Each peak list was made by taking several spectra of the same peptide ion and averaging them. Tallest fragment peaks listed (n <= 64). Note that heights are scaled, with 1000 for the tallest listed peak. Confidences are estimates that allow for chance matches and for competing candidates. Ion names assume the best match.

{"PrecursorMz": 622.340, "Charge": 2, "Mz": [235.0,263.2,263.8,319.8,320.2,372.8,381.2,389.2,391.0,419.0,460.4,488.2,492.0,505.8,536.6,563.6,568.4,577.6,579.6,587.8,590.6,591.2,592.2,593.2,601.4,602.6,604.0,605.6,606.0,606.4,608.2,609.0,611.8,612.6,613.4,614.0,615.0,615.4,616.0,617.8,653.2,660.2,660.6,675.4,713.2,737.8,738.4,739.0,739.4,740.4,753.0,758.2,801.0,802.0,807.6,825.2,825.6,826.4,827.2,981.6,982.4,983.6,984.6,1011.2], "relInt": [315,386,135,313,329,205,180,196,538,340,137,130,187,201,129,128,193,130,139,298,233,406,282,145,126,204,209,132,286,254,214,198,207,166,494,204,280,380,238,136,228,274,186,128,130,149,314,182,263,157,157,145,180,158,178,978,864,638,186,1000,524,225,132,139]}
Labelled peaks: y3 at 381.2, y5 at 591.2, y6 at 738.4, y7 at 825.2, y9 at 981.6, b2 at 263.2, b3 at 320.2, b4 at 419.0, b6 at 653.2, b5-H2O at 488.2, a2 at 235.0, precursor-H2O++ at 613.4, y9 isotope at 982.4
Best match: VYGVSFPIFSK (prob. 99%)
Modifications: none
Molecular formula: C62H90N12O15
Theoretical neutral mass: 1242.6649 Da
Intensity explained: 33%
Residues the ladder does not order: V1-Y2, P7-I8, F9-K11

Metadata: Origin (species): Danio rerio. The data were collected using CID fragmentation. Expect fragment mass errors of up to 0.5 m/z.